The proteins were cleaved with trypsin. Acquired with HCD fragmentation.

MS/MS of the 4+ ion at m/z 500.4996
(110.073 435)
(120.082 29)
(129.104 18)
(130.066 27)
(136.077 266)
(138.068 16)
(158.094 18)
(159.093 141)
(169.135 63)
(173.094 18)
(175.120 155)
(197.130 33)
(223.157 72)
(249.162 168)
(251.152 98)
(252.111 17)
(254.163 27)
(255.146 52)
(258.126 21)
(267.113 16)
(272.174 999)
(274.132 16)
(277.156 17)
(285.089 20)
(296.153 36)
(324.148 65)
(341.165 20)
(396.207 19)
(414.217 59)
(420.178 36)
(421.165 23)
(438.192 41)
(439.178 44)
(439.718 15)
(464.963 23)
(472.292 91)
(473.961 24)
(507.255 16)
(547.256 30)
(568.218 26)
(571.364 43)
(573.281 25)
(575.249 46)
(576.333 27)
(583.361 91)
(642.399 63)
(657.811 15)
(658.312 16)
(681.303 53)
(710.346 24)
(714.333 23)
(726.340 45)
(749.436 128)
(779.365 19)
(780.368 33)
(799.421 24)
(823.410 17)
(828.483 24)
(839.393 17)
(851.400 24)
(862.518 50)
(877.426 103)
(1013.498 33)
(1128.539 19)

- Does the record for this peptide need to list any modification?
  No, none.

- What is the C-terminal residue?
  Arginine, symbol R.

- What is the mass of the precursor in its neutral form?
  1997.969 Da, the result of (m/z minus 1.00728) times 4.

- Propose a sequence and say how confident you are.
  {"YIHWNHPVLEHWDPR": "99%"}

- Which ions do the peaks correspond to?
  y1 at 175.120; y2 at 272.174; y4 at 573.281; y5 at 710.346; y6 at 839.393; b2 at 277.156; b3 at 414.217; b6 at 851.400; y1-17 at 158.094; y2-18 at 254.163; y2-17 at 255.146; b3-18 at 396.207; a2 at 249.162; a6 at 823.410; int(PV-28) at 169.135; int(PV) at 197.130; int(IH-28) at 223.157; int(IH) at 251.152; int(NH) at 252.111; int(HW-28) at 296.153; int(HW) at 324.148; int(HWN) at 438.192; int(HWD) at 439.178; int(EHWD) at 568.218; int(HWNH) at 575.249; Imm-H at 110.073; Imm-Y at 136.077; Imm-W at 159.093

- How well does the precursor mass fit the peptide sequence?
  Theoretical m/z 500.4985; mass error +2.2 ppm.

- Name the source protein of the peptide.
  Glycoprotein endo-alpha-1,2-mannosidase (MANEA, Q5SRI9), residues 120 to 134.

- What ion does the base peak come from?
  m/z 272.174 corresponds to y2, i.e. the last 2 residues (PR), charge 1+.

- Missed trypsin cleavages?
  Count: 0.